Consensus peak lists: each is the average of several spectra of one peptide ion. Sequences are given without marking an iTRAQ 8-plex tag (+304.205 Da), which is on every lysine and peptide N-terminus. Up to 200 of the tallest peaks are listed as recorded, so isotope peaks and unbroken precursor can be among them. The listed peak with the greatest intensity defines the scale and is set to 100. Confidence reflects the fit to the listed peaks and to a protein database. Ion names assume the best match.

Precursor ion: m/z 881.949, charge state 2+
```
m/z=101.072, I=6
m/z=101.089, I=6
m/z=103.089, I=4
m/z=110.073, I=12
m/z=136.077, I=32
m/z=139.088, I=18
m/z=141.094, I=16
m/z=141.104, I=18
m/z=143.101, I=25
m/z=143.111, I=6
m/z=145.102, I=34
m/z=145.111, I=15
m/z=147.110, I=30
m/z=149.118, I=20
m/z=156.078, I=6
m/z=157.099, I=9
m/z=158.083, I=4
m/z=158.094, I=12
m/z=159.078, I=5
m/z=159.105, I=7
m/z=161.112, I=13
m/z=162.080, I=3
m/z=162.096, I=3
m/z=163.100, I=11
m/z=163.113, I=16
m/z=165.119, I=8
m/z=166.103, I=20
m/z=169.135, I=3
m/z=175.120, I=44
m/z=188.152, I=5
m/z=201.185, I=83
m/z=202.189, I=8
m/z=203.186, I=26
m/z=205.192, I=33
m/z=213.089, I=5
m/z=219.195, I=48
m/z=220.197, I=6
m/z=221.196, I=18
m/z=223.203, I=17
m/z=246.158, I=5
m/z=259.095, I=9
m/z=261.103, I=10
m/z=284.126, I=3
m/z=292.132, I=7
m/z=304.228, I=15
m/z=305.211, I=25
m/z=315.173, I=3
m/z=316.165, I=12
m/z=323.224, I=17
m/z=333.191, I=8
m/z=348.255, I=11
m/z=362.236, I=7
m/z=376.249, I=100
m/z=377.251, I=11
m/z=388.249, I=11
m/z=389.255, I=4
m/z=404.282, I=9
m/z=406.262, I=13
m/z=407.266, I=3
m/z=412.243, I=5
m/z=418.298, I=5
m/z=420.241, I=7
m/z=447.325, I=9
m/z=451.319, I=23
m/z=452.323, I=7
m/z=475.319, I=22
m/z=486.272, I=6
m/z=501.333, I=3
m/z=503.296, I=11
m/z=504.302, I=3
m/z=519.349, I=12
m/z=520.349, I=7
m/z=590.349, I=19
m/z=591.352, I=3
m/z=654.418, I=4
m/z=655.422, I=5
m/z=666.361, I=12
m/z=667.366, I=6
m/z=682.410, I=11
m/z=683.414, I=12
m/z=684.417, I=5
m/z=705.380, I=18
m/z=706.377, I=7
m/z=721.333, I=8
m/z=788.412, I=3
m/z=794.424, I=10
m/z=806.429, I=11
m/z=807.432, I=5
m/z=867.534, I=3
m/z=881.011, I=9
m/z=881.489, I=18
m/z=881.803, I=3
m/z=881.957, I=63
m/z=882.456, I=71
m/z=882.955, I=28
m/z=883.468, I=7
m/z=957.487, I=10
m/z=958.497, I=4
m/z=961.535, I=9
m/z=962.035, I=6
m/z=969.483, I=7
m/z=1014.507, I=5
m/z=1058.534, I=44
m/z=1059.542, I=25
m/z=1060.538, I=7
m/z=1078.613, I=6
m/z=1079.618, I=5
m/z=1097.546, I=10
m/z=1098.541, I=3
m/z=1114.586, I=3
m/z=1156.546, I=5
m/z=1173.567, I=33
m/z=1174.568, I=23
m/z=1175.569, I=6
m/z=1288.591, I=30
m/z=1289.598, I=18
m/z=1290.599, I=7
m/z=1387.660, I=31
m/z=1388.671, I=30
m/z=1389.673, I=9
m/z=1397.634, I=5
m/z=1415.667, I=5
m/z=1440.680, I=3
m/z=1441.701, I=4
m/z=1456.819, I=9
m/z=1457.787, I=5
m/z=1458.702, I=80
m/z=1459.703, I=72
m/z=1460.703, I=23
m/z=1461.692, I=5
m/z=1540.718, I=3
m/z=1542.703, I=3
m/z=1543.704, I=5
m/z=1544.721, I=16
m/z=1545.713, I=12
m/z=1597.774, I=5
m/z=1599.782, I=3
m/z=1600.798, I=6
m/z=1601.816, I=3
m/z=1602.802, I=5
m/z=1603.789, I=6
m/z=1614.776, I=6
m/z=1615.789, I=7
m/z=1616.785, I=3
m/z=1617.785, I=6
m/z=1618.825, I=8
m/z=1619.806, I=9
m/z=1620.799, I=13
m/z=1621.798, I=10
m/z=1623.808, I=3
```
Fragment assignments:
175.120	y1 +R
246.158	y2 +A
333.191	y3 +S
503.296	y5 +GL
666.361	y6 +Y
794.424	y7 +Q
957.487	y8 +Y
1058.534	y9 +T
1173.567	y10 +D
1288.591	y11 +D
1387.660	y12 +V
376.249	b1 +A
475.319	b2 +V
590.349	b3 +D
705.380	b4 +D
806.429	b5 +T
969.483	b6 +Y
1097.546	b7 +Q
158.094	y1-NH3
316.165	y3-NH3
486.272	y5-NH3
1156.546	y10-NH3
788.412	b5-H2O
348.255	a1
447.325	a2
881.957	prec²⁺
101.072	immonium Q
136.077	immonium Y
305.211	cleaved tag
377.251	b1+i
504.302	y5+i
591.352	b3+i
667.366	y6+i
706.377	b4+i
807.432	b5+i
882.456	prec²⁺+i
882.955	prec²⁺+2i
883.468	prec²⁺+3i
958.497	y8+i
1059.542	y9+i
1060.538	y9+2i
1098.541	b7+i
1174.568	y10+i
1175.569	y10+2i
1289.598	y11+i
1290.599	y11+2i
1388.671	y12+i
1389.673	y12+2i
First choice: AVDDTYQYGLSAR
Probability correct: 0.99
Also possible: none
Molecular formula: C70[13C]7H119N20[15N]O26
Backbone bonds with an ion: 11 of 12
From protein: Glucans biosynthesis protein D (mdoD, P40120)
Protein's organism: Escherichia coli
Residues whose order the peaks leave open: G9-L10

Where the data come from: The material is from Escherichia coli. Fragmentation by HCD.